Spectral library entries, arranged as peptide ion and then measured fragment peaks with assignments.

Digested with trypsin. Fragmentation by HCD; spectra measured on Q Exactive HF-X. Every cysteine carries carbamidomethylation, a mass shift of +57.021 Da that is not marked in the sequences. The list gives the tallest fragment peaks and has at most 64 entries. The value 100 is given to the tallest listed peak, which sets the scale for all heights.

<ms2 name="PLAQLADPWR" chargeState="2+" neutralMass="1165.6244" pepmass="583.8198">
<peak_mz>84.045 84.081 86.097 87.056 101.071 102.055 104.053 110.072 115.087 120.081 129.066 129.102 130.066 130.087 133.043 136.076 147.077 147.113 157.133 159.092 173.128 175.119 183.113 183.149 185.128 185.165 199.108 199.180 201.124 211.144 213.160 215.372 215.399 226.082 227.104 228.134 244.072 246.181 249.161 251.150 272.070 282.182 304.161 317.217 350.217 410.236 430.303 433.203 458.135 458.251 463.301 543.388 546.289 576.384 644.312 647.419 659.373 757.403 787.430 805.479 876.508 885.453 956.494 1069.572</peak_mz>
<height>12.5 14.4 100.0 12.2 12.5 8.5 7.8 26.1 3.6 38.0 14.6 22.7 5.6 8.0 3.9 22.4 4.3 18.6 5.0 9.6 9.0 26.1 5.3 40.4 3.8 5.4 3.6 6.1 6.0 21.5 4.2 6.0 14.6 4.2 5.3 6.0 4.4 9.6 3.6 5.9 8.7 8.2 13.7 4.1 13.3 5.1 6.3 14.8 3.7 39.1 9.5 3.9 31.9 9.8 6.6 4.9 17.3 9.2 5.9 4.0 5.4 7.0 19.1 6.4</height>
<assignment>"Q-NH3 immonium" "" "L/I immonium" "" "Q immonium" "" "" "" "" "" "" "" "" "" "" "" "" "" "" "W immonium" "" "y1" "" "a2" "" "" "" "" "" "b2" "" "" "" "" "" "" "" "" "" "" "" "b3" "" "" "" "b4" "" "" "" "y3" "" "" "" "" "y5" "" "" "y6" "" "" "" "y7" "y8" "y9"</assignment>
</ms2>
Conf.: 0.99

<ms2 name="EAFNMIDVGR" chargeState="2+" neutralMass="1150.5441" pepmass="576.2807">
<peak_mz>84.045 84.081 86.097 87.056 101.071 102.055 104.053 110.071 120.081 129.102 130.065 130.086 131.117 133.042 136.076 147.112 155.081 158.092 159.077 159.090 173.092 173.128 175.119 183.076 183.149 187.143 191.118 200.139 201.087 201.122 215.138 215.879 219.150 232.139 246.127 246.156 247.145 262.117 288.204 300.156 302.083 319.111 330.146 331.208 333.086 399.164 401.288 444.187 446.235 461.221 529.217 559.323 583.293 629.360 660.317 690.358 791.360 793.355 804.403 806.379 815.374 938.438 951.472 1028.509</peak_mz>
<height>8.9 12.7 100.0 5.3 9.5 13.1 5.8 27.2 75.1 15.8 7.7 6.1 6.1 4.3 27.0 12.5 6.6 4.8 4.3 11.7 19.9 4.1 20.4 7.5 5.5 16.6 4.0 6.0 24.9 12.2 7.5 22.8 4.6 10.7 4.0 4.8 4.8 14.9 6.0 6.0 4.5 6.4 4.0 26.2 7.5 4.6 4.1 4.8 27.3 5.0 4.8 25.4 6.4 12.3 5.2 17.3 4.5 4.7 16.0 4.4 4.1 5.3 12.3 7.2</height>
<assignment>"E-H2O immonium" "" "L/I immonium" "N immonium" "" "a1" "M immonium" "" "F immonium" "" "" "" "" "" "" "" "" "y1-NH3" "" "" "a2" "" "y1" "b2-H2O" "" "" "" "" "b2" "" "" "" "" "y2" "" "" "" "int FN" "" "" "" "" "b3-H2O" "y3" "" "" "" "b4-H2O" "y4" "" "" "y5" "" "" "" "y6" "" "" "y7" "" "" "" "y8" ""</assignment>
</ms2>
Conf.: 0.99

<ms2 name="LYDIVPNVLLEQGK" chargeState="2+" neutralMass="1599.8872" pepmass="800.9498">
<peak_mz>120.081 129.102 130.086 136.076 143.117 147.113 175.119 183.150 185.092 187.144 201.122 212.104 213.160 215.139 219.149 226.156 229.118 233.165 242.114 244.166 247.144 249.126 249.160 260.123 261.160 277.155 279.097 304.985 311.172 328.186 332.194 345.213 360.228 375.207 392.181 424.255 441.274 461.233 477.273 491.253 505.267 506.247 520.201 537.340 574.319 635.227 666.384 687.400 706.436 736.276 763.348 766.275 867.328 890.555 910.415 997.569 1025.457 1096.628 1097.650 1140.469 1241.519 1324.739 1354.603 1355.625</peak_mz>
<height>88.9 13.3 10.6 32.1 5.3 11.4 6.2 7.3 5.3 10.9 10.5 4.8 7.8 13.3 100.0 7.9 6.5 14.4 9.5 49.5 97.5 4.9 22.5 4.5 6.0 14.3 4.4 6.4 9.8 10.4 4.7 4.6 6.3 18.1 75.5 7.0 4.4 4.8 15.2 13.0 9.1 12.8 4.2 4.4 9.2 4.2 7.2 6.6 18.0 8.5 7.4 5.7 7.2 6.6 12.9 71.1 10.4 13.2 4.9 22.8 52.7 8.9 28.1 10.8</height>
<assignment>"" "y1-H2O" "y1-NH3" "Y immonium" "" "y1" "" "" "" "" "" "" "" "" "" "" "" "" "" "" "" "" "a2" "" "" "b2" "" "" "int VPN" "int DIV" "y3" "" "" "" "b3" "int IVPN" "" "y4" "a4" "int YDIV" "b4" "" "" "int PNVLL" "y5" "" "int PNVLLE" "y6" "" "" "" "" "" "" "" "y9" "" "y10" "" "" "" "y12" "" ""</assignment>
</ms2>
Conf.: 0.99